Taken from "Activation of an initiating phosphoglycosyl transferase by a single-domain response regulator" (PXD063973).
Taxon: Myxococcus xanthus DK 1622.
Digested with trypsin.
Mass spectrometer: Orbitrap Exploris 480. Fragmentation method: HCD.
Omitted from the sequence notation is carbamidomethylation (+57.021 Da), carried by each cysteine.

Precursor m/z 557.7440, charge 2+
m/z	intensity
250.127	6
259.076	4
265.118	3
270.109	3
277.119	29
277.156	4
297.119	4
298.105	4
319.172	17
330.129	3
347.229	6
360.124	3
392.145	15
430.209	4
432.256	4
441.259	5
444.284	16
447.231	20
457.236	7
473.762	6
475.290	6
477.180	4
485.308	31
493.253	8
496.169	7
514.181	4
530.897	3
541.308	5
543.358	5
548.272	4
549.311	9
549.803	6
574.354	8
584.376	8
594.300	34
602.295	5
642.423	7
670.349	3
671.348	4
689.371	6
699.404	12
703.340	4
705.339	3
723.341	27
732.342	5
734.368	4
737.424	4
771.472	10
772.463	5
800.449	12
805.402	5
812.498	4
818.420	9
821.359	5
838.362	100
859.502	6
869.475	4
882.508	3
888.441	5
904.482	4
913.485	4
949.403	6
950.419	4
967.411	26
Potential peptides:
1. FEDEFQSGR	0.99
Mods: none
Molecular formula: C48H67N13O18
Error: +0.7 ppm
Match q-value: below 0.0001
Organism: Myxococcus xanthus
Measured neutral mass: 1113.473 Da
Stretches of unproven order: S7-R9
Interpreted peaks: b2 at 277.119; y3 at 319.172; b3 at 392.145; y4-NH3 at 430.209; y4 at 447.231; y5 at 594.300; y6 at 723.341; y7 at 838.362; y8-H2O at 949.403; y8 at 967.411
Likely also present: EGETDVPAGLK, 2+, precursor 558.28. Ions: y5 at 485.308; y6 at 584.376; y7 at 699.404; y8 at 800.449